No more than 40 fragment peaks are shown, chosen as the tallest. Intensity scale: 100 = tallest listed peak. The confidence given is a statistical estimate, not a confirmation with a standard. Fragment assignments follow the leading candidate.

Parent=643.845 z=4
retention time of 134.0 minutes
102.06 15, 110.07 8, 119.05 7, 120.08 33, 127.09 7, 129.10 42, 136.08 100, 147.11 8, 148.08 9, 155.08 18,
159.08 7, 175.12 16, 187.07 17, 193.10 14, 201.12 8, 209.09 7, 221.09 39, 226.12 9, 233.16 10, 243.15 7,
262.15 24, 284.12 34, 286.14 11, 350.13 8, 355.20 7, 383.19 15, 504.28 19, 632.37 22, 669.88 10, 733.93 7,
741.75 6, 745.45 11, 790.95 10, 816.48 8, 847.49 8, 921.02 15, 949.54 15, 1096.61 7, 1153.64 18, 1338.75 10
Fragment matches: 175.12 (y1 +R) | 262.15 (y2 +S) | 504.28 (y4 +LE) | 632.37 (y5 +K) | 745.45 (y6 +I) | 949.54 (y8 +GF) | 1096.61 (y9 +F) | 1153.64 (y10 +G) | 1338.75 (y12 +GK) | 669.88 (y12^2) | 733.93 (y13^2 +K) | 790.95 (y14^2 +N) | 847.49 (y15^2 +I) | 921.02 (y16^2 +F) | 741.75 (y20^3) | 221.09 (b2 +YG) | 350.13 (b3 +E) | 193.10 (a2) | 127.09 (PG-CO internal) | 155.08 (PG internal) | 159.08 (GE-CO internal) | 187.07 (GE internal) | 243.15 (NK internal) | 284.12 (GEP internal) | 286.14 (GEV internal) | 383.19 (PGEV internal) | 102.06 (imm(E)) | 120.08 (imm(F)) | 136.08 (imm(Y))
Proposed sequence: YGEPGEVFINKGKGFGFIKLESR
Probability: 99%
Modified residues: none
Chemical formula: C120H182N30O33
Calculated mass: 2571.3486 Da
Share of listed intensity explained: 81%
From protein: Splicing factor, proline- and glutamine-rich (SFPQ, P23246)
Location: 320-342
Precursor neutral mass: 2571.351 Da

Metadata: The sample is from Homo sapiens. Experimental condition: material: fibroblast cells; treatment: interleukin 1-beta; extract: nuclear protein fraction; method: data-dependent LC-MS/MS, Q Exactive, label-free. The enzyme used for digestion was trypsin. MS2 fragmentation method: HCD.